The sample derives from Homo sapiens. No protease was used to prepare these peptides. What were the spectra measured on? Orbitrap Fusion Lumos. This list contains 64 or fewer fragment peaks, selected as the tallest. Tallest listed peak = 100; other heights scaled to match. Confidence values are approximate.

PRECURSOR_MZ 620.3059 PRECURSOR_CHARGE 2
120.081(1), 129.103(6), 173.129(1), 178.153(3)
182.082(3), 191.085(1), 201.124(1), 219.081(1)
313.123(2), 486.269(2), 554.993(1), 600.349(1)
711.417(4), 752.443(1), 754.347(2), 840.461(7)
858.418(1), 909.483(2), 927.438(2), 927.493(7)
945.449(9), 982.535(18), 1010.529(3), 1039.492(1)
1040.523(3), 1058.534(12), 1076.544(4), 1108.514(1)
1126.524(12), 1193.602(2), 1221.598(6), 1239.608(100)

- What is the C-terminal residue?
  Tyrosine (Y)

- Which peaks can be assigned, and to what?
  y1 +Y = 182.082, y2 +M = 313.123, y6 = 754.347, y8 +ER = 1039.492, y9 +S = 1126.524, b2 +IS = 201.124, b4 +ER = 486.269, b6 +PK = 711.417, b7 +E = 840.461, b8 +S = 927.493, b9 +M = 1058.534, y9-H2O = 1108.514, b8-H2O = 909.483, b9-H2O = 1040.523, a2 = 173.129, precursor = 1239.608

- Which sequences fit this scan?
  ISERPKESMY
Posterior probability: 99%

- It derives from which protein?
  Krueppel-like factor 10 (KLF10, Q13118), residues 19 to 28.

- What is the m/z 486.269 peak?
  The peak at m/z 486.269 is assigned to b4, which represents the first 4 residues (ISER), charge 1+.

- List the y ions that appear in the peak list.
  y1, y2, y6, y8 and y9.